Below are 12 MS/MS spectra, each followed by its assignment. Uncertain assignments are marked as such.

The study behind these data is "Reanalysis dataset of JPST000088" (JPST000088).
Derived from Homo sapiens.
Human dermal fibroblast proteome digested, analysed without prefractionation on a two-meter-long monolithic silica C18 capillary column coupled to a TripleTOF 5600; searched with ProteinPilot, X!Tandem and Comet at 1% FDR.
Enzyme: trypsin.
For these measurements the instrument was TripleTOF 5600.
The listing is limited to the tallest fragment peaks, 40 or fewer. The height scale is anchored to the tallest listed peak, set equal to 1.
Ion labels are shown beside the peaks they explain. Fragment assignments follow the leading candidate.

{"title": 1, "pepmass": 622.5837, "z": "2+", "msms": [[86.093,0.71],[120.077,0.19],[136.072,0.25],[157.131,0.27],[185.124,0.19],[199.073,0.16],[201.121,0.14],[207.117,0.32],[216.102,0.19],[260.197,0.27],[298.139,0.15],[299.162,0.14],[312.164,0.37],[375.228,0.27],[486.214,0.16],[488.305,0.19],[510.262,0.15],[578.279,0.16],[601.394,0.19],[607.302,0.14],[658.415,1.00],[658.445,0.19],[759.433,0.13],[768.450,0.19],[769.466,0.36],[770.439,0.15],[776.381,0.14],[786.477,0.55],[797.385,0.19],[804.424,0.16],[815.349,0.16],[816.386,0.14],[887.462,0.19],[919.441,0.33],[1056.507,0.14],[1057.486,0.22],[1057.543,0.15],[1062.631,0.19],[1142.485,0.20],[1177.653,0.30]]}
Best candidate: no confident match

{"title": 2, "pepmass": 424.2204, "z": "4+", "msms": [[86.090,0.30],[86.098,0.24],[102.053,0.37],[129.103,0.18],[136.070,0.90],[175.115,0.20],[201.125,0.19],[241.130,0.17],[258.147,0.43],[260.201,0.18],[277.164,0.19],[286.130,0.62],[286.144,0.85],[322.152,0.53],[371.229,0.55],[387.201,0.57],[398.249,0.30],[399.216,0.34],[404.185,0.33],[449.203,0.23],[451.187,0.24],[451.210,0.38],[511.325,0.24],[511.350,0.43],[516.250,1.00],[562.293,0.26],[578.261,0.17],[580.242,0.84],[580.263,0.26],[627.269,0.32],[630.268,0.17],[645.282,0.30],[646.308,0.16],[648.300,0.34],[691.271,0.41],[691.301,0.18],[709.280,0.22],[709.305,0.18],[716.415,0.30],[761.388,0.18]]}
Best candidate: no confident match

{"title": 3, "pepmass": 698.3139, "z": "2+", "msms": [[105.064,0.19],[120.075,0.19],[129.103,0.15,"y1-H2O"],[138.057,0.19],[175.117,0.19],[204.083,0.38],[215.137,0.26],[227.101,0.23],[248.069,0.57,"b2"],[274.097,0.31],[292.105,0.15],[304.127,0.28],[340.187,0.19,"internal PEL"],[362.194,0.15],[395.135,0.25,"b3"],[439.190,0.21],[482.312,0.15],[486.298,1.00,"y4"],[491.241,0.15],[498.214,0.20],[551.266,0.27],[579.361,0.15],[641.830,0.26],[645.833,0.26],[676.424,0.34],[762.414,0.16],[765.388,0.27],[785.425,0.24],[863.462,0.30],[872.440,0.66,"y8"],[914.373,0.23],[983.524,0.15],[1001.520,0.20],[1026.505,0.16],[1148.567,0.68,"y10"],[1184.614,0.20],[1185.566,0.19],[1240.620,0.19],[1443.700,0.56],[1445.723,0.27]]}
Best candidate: SC[+57.0215]FESSPDPELK (0.55); something unlisted (0.45)

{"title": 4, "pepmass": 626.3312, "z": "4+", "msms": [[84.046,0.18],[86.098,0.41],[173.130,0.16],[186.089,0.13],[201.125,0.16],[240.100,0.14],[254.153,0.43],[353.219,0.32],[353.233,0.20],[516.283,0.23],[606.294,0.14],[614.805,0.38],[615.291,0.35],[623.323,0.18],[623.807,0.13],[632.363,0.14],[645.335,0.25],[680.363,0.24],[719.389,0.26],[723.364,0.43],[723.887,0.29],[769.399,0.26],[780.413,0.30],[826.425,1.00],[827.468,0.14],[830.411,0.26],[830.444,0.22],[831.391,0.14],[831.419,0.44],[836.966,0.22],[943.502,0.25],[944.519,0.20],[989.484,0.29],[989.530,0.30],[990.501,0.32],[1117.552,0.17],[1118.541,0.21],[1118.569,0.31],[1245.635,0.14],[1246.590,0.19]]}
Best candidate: none found

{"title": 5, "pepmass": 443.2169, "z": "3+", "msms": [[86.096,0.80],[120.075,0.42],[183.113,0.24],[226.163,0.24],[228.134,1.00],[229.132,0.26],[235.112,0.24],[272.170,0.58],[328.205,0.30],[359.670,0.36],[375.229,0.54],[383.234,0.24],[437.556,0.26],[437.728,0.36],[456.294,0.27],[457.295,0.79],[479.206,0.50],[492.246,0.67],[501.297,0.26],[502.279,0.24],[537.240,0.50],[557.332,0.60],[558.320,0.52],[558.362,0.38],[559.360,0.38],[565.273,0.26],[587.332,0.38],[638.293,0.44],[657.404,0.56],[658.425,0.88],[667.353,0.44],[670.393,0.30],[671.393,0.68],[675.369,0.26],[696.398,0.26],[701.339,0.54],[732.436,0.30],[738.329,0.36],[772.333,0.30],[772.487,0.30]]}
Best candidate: unknown

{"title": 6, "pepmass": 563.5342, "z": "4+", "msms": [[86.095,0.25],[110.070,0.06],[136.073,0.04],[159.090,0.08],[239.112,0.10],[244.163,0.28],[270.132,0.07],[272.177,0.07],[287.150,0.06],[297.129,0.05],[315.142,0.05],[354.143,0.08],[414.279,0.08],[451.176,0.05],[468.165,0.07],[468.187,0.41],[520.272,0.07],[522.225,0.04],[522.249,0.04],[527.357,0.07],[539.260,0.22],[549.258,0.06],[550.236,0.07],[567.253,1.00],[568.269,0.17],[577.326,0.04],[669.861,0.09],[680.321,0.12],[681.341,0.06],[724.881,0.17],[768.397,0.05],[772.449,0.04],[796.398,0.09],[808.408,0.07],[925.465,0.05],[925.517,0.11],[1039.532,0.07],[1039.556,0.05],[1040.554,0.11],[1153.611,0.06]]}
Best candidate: no peptide assigned

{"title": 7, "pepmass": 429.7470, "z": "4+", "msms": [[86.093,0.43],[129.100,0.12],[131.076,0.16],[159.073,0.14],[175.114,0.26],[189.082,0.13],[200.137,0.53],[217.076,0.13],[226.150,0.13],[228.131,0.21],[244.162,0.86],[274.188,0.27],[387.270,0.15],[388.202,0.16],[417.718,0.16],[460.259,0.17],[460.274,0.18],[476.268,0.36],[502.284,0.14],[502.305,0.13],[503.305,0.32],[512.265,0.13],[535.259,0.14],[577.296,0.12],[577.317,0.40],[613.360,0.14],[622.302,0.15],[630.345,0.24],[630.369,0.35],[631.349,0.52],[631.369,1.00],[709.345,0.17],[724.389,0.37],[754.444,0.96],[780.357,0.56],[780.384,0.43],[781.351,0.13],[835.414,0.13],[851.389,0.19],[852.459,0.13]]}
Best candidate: unknown

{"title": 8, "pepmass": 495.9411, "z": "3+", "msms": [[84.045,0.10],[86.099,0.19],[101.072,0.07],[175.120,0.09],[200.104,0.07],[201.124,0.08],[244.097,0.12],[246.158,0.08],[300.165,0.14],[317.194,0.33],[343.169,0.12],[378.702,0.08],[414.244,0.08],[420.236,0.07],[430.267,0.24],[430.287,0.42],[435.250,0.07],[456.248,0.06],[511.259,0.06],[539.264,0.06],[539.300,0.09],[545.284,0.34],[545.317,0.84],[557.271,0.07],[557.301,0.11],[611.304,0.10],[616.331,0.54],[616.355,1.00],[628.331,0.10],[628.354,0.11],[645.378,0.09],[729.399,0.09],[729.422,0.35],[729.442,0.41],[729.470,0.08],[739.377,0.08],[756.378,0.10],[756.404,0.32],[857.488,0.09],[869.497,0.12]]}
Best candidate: no reliable match

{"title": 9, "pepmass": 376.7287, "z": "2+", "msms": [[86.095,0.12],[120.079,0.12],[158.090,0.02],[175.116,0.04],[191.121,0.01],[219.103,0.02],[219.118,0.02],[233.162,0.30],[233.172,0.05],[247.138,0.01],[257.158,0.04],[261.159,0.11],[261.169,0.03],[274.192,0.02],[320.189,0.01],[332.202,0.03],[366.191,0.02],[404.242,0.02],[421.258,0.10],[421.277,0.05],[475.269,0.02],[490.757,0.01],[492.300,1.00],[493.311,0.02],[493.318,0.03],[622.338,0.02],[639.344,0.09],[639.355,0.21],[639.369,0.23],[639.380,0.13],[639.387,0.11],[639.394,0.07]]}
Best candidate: no confident match

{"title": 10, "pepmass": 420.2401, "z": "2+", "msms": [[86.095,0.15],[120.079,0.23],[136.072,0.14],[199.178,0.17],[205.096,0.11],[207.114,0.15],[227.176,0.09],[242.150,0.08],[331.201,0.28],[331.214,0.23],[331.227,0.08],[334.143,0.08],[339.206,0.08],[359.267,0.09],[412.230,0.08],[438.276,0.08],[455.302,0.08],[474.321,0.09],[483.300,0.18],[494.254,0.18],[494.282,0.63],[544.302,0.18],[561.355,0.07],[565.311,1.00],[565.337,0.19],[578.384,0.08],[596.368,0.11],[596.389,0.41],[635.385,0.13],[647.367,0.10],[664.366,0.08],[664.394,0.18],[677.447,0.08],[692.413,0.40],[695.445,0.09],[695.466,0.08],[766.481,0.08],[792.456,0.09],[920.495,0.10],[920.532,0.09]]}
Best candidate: no peptide assigned

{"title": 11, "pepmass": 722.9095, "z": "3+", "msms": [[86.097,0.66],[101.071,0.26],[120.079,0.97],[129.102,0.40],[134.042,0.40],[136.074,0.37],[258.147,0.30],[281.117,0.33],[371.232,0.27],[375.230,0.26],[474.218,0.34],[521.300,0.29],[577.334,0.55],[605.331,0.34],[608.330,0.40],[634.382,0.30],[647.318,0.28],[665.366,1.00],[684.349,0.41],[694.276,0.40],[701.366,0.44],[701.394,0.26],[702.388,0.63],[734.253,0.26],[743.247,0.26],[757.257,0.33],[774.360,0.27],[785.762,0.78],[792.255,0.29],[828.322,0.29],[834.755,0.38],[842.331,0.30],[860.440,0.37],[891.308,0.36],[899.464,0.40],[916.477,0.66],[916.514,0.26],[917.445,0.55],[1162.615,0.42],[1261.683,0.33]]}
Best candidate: unknown

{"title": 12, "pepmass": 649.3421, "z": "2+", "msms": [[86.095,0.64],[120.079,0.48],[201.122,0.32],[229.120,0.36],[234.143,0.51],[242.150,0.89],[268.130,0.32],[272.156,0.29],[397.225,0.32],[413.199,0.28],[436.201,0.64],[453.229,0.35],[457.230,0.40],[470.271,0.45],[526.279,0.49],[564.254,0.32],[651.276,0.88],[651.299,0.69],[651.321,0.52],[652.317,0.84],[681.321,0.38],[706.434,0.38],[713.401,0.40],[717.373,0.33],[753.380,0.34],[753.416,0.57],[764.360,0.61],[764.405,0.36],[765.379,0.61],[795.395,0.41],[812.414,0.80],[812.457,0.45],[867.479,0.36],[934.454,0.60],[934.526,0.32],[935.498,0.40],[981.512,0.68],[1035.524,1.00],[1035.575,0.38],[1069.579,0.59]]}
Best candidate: unknown